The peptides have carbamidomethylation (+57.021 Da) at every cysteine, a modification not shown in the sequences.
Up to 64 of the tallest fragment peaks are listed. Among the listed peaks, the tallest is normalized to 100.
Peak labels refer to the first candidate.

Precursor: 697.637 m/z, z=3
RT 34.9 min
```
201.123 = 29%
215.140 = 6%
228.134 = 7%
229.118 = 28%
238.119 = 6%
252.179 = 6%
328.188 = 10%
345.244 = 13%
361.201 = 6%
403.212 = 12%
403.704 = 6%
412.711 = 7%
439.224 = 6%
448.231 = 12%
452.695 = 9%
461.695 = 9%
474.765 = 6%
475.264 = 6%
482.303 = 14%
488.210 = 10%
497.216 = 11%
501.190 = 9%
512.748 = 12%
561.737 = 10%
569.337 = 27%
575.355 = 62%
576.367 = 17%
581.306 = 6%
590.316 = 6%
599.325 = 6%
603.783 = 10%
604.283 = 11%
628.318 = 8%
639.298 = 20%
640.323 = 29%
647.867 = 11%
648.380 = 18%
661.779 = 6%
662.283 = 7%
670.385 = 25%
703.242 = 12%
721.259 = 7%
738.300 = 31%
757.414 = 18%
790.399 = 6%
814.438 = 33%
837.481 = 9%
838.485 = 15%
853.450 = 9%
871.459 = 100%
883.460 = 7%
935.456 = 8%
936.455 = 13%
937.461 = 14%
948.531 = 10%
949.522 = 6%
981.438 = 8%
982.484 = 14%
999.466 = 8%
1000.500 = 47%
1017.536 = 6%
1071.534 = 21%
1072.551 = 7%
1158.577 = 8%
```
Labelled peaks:
y4: 482.303
y5 +S: 569.337
y6 +T: 670.385
y7 +S: 757.414
y8 +G: 814.438
y9 +G: 871.459
y10 +E: 1000.500
y11 +A: 1071.534
y12 +S: 1158.577
y13^2+ +P: 628.318
b4: 501.190
y9-H2O: 853.450
y10-H2O: 982.484
b4-H3PO4: 403.212
b7-H3PO4: 738.300
b9-H3PO4^2+: 461.695
b10-H3PO4^2+: 497.216
b11-H3PO4^2+: 561.737
b14-H3PO4^2+: 662.283
internal-TL: 215.140
Best match: GNS(ph)R(+6)PGT(ph)PSAEGGSTSSTLR(+6), probability 98%
Mods: phosphorylation on S3, a heavy SILAC label on R4, phosphorylation on T7 and a heavy SILAC label on R20; Monoisotopic mass: 2089.8870 Da; Intensity explained: 45%; Backbone bonds with an ion: 11 of 19; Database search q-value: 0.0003; Protein: General transcription factor IIF subunit 1 (GTF2F1, P35269); Protein's organism: Homo sapiens; Measured neutral mass: 2089.889 Da; Residues the ladder does not order: G1-R4, P5-T7, S17-R20

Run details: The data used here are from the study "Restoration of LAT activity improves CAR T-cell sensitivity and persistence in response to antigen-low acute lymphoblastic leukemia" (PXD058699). The material is from Homo sapiens. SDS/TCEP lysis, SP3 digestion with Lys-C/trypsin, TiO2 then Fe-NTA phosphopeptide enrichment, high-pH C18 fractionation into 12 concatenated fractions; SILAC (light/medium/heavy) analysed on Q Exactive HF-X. Sample conditions: strain: Jurkat (CD22BBz CAR clone) co-incubated with NALM6; material: cells; time: 15 min co-incubation; extract: phosphopeptides (TiO2 and Fe-NTA enrichment); fraction: high pH fraction 5. Peptides were produced with trypsin as the protease. Fragment spectra were generated by HCD and measured on Q Exactive HF-X.